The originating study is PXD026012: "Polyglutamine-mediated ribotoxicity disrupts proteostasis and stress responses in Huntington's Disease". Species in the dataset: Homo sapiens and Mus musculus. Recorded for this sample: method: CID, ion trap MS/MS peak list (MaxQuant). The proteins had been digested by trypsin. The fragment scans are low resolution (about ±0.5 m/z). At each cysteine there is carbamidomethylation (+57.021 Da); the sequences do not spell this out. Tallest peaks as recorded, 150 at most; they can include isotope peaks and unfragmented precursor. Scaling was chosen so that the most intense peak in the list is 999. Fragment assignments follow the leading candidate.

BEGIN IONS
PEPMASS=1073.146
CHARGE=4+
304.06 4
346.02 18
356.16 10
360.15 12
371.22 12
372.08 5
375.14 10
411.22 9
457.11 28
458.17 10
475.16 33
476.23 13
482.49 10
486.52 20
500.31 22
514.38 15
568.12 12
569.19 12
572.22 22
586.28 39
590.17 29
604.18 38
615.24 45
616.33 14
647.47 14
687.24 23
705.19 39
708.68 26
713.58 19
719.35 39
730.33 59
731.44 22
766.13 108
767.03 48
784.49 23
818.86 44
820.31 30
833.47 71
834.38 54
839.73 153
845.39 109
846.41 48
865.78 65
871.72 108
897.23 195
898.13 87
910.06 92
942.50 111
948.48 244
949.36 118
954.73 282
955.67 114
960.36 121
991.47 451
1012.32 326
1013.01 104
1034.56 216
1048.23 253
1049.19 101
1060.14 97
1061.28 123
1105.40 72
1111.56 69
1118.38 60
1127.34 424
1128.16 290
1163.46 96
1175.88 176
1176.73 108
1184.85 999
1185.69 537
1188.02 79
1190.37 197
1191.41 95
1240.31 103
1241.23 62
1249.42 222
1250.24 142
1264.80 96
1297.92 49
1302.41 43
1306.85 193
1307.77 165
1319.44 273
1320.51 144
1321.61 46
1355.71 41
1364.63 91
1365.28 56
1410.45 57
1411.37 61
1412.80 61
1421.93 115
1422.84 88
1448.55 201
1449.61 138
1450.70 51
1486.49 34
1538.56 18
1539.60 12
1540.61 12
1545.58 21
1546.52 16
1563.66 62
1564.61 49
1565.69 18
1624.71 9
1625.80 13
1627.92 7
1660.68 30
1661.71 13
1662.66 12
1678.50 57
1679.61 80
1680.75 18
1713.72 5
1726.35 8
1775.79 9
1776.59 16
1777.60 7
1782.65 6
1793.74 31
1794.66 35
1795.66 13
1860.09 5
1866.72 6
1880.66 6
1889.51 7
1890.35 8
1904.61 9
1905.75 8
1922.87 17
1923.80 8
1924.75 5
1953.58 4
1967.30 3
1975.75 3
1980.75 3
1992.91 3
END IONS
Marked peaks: 1184.85 y20++ | 991.47 y25+++ | 1127.34 y19++ | 1012.32 y17++ | 954.73 y16++ | 1319.44 b12 | 948.48 y24+++ | 1249.42 b22++ or y21++ | 1448.55 b13 | 1190.37 b11 | 897.23 y15++ or b16++ | 1306.85 b23++ or y22++ | 839.73 y14++ or b15++ | 1320.51 b12 iso1 | 1449.61 b13 iso1 | 960.36 b9 | 1421.93 y24++ | 845.39 b8 | 871.72 y22+++ | 766.13 y13++ | 1191.41 b11 iso1 | 910.06 y23+++ | 1563.66 b14 | 730.33 b7 | 1678.50 b15 | 1564.61 b14 iso1 | 846.41 b8 iso1 | 615.24 b6 | 586.28 y10++ | 1794.66 b16 iso1 | 1793.74 b16 | 731.44 b7 iso1 | 500.31 b5 | 1545.58 b14-H2O | 486.52 y8++ | 1546.52 b14-H2O iso1 | 616.33 b6 iso1
Possible peptides:
  LAADEDDDDDDEEDDDEDDDDDDFDDEEAEEKAPVK[+43.0058]K	fair, 70%
  LAADEDDDDDDEEDDDEDDDDDDFDDEEAEEK[+43.0058]APVKK	speculative, 15%
Source protein: Nucleophosmin (NPM1, P06748) | Residues: 158-194 | Observed mass: 4288.555 Da